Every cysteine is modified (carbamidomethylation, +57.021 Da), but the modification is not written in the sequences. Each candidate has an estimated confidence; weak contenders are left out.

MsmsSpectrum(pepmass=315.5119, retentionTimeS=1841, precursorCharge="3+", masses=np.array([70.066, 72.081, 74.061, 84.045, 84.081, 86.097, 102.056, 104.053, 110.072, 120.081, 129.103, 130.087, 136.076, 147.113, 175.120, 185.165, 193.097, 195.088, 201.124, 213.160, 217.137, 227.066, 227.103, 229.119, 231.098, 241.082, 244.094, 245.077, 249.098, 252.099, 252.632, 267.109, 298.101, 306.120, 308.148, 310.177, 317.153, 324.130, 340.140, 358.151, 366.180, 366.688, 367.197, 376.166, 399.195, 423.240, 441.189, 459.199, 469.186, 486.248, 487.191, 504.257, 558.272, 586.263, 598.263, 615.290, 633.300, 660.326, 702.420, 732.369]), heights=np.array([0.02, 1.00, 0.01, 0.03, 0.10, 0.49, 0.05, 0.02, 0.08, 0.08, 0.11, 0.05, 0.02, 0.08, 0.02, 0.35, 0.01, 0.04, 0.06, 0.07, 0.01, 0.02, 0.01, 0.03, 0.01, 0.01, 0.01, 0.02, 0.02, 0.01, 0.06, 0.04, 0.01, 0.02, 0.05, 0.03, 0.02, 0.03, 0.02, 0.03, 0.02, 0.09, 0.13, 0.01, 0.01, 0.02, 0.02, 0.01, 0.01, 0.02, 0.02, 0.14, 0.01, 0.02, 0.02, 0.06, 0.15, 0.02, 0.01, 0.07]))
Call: VLVEHGYK [99%]
Monoisotopic mass: 943.5127 Da
Error: +1.2 ppm
Bonds covered: 6 of 7
Neutral mass: 943.514 Da
Order not fixed by the main ion series: V1-L2
Fragment ions:
- y1, 147.113
- y1(2+), 74.061
- y2, 310.177
- y3, 367.197
- y4, 504.257
- y4(2+), 252.632
- y5, 633.300
- y5(2+), 317.153
- y6, 732.369
- y6(2+), 366.688
- b2, 213.160
- y1-H2O, 129.103
- y1-NH3, 130.087
- y4-H2O, 486.248
- y5-H2O, 615.290
- y5-H2O(2+), 308.148
- a2, 185.165
- internal-HG, 195.088
- internal-VE-CO, 201.124
- internal-VE, 229.119
- internal-EH-H2O, 249.098
- internal-EH, 267.109
- internal-EHG-H2O, 306.120
- internal-EHG, 324.130
- internal-HGY, 358.151
- internal-VEH, 366.180
- internal-EHGY, 487.191
- immonium V, 72.081
- immonium E-H2O, 84.045
- immonium K-NH3, 84.081
- immonium L/I, 86.097
- immonium E, 102.056
- immonium H, 110.072
- immonium Y, 136.076

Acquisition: The sample is from Segatella baroniae B14. Protein extraction, SDS-PAGE, in-gel tryptic digest, STAGE tips; nano-LC (C18, 110 min gradient) on Q Exactive HF-X, label-free quantification with MaxQuant. The sample: strain: B14; material: cells; medium: M2-B. Digestion protease: trypsin. Ions fragmented via HCD.